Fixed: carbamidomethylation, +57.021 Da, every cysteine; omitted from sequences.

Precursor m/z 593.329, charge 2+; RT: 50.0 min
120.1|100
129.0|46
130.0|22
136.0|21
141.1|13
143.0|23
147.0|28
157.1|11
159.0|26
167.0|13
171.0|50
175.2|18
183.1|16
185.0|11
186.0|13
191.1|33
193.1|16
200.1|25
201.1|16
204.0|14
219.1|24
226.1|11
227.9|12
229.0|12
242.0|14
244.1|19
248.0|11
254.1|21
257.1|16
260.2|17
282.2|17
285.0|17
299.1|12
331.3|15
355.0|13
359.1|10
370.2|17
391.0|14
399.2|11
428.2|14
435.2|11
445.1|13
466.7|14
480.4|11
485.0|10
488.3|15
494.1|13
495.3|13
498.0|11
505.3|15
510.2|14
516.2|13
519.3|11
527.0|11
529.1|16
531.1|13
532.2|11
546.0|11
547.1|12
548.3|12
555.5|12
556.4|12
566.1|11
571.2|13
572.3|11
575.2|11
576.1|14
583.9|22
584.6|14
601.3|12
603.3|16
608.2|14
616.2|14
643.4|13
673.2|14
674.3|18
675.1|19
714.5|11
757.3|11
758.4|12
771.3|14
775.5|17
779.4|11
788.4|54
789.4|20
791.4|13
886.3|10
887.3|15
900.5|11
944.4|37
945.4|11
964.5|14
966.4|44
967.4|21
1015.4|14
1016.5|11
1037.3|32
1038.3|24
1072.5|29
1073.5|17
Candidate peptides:
- LGAGVNGIEDIK: 99%
Mods: none; Elemental formula: C51H88N14O18; Calculated monoisotopic mass: 1184.6401 Da; Share of listed intensity explained: 24%; Protein match: Ribosomal protein S6 kinase (A0A913WXJ0); Species: Exaiptasia diaphana; Stretches of unproven order: G7-D10
Fragment annotation: 788.4 (y7), 171.0 (b2), 129.0 (y1-18), 944.4 (y9), 1072.5 (y11), 147.0 (y1), 143.0 (a2), 789.4 (y7+i), 674.3 (y6), 1073.5 (y11+i), 260.2 (y2), 887.3 (y8), 1015.4 (y10), 771.3 (y7-17), 299.1 (b4), 945.4 (y9+i), 1016.5 (y10+i)

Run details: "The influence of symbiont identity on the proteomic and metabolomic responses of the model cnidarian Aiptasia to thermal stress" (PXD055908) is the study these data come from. The specimen is from Exaiptasia diaphana. Sample details: material: host tissue fraction (symbionts removed). Proteolysis was carried out with trypsin. Fragmentation was carried out by HCD, with Orbitrap Fusion Lumos as the instrument. Fragment m/z values are accurate only to about 0.5.